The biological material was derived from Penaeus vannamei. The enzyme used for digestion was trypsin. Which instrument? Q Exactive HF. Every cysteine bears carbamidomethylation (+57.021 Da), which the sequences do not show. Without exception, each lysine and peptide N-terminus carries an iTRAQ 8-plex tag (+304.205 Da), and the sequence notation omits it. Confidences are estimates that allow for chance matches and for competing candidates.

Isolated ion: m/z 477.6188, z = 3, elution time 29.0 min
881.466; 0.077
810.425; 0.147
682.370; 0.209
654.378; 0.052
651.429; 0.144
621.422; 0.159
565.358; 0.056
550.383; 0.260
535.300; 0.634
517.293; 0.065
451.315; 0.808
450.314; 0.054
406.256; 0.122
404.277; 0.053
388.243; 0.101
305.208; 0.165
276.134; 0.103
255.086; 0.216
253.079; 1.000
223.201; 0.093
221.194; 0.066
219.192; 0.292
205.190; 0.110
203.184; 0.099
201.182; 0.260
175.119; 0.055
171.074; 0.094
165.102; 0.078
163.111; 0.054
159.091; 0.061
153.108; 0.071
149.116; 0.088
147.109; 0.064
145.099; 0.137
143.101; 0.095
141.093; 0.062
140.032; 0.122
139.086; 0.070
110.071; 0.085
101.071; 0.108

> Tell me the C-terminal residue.
K (lysine).

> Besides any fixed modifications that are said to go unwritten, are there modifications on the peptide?
Modifications to report: none.

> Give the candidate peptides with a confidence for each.
TEFQAVK
ID confidence: high, 99%

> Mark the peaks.
  451.315 y1+
  550.383 y2+
  621.422 y3+
  406.256 b1+
  535.300 b2+
  682.370 b3+
  810.425 b4+
  881.466 b5+
  517.293 b2-H2O+
  654.378 a3+
  101.071 Q immonium

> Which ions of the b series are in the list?
b1, b2, b3, b4 and b5.

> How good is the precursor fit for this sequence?
From the calculated m/z, 477.6203, an error of -3.1 ppm follows.

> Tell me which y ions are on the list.
y1, y2 and y3.

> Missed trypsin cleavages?
It has none.